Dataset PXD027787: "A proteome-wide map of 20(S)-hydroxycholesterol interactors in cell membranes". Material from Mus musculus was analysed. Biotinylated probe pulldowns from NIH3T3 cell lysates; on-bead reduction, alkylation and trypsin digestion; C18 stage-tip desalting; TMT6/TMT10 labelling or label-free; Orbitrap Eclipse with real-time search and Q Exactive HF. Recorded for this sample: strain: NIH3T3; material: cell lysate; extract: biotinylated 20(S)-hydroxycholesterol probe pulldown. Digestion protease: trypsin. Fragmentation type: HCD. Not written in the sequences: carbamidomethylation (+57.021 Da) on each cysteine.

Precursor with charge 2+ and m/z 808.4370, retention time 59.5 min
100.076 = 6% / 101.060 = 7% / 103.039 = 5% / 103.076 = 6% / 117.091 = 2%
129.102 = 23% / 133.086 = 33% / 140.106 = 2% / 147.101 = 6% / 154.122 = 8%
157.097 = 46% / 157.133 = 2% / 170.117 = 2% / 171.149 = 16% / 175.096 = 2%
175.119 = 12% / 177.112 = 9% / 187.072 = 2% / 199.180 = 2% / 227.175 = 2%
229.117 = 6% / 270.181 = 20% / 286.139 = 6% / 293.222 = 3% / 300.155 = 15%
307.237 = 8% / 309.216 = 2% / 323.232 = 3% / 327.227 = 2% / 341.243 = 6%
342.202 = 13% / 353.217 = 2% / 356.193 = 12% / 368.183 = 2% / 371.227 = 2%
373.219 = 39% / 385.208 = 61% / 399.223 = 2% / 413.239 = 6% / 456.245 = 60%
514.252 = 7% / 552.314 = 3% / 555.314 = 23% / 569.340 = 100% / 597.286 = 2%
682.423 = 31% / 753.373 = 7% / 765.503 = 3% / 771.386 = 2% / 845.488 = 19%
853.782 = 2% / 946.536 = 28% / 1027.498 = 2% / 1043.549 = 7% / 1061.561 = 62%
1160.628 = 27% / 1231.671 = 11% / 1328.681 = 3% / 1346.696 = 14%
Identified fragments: 175.119 y1 | 373.219 y3 | 569.340 y5 | 682.423 y6 | 845.488 y7 | 946.536 y8 | 1061.561 y9 | 1160.628 y10 | 1231.671 y11 | 1346.696 y12 | 157.097 b1 | 270.181 b2 | 385.208 b3 | 456.245 b4 | 555.314 b5 | 771.386 b7 | 356.193 y3-NH3 | 552.314 y5-NH3 | 1043.549 y9-H2O | 1328.681 y12-H2O | 753.373 b7-H2O | 129.102 a1 | 187.072 int(DA) | 229.117 int(LD) | 286.139 int(DAV) | 300.155 int(LDA) | 399.223 int(LDAV)
Plausible peptides:
* [Carbamyl]-LLDAVDTYIPVPTR, 0.90
PTMs: carbamylation on the N-terminus; Molecular formula: C73H118N18O23; Error: -1.4 ppm; Cleavages seen: 11 of 13; Organism: Mus musculus; Neutral mass: 1614.859 Da